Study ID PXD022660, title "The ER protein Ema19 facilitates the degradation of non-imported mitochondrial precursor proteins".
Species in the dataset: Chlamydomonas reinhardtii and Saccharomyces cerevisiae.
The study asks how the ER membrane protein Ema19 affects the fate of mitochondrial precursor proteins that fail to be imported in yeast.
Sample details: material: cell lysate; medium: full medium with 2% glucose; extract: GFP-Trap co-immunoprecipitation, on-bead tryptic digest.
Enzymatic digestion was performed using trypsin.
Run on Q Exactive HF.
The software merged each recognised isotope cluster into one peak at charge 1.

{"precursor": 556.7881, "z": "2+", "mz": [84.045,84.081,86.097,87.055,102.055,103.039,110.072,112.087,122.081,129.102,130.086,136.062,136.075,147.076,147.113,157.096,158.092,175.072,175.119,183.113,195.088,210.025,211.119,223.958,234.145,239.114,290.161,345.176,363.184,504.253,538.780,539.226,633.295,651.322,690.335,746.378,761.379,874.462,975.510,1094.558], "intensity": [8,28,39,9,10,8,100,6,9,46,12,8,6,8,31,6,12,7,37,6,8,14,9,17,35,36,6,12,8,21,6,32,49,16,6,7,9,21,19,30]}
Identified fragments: 84.05 [Imm-E-H2O]; 84.08 [Imm-K-NH3]; 86.10 [Imm-L/I]; 87.06 [Imm-N]; 102.06 [Imm-E]; 110.07 [Imm-H]; 129.10 [y1-H2O+]; 130.09 [y1-NH3+]; 147.11 [y1+]; 211.12 [a2+]; 234.15 [y2+]; 239.11 [b2+]; 345.18 [y3-H2O+]; 363.18 [y3+]; 651.32 [b6+]; 690.34 [y6+]; 761.38 [y7+]; 874.46 [y8+]; 975.51 [y9+]
Candidates, best first:
- HTLANNVESK (almost certain)
Mods: none; Chemical formula: C46H77N15O17; Error: -0.5 ppm; Explained intensity: 60%; Organism: Saccharomyces cerevisiae; Neutral mass: 1111.562 Da; Termini: one end was not made by the enzyme; Stretches of unproven order: none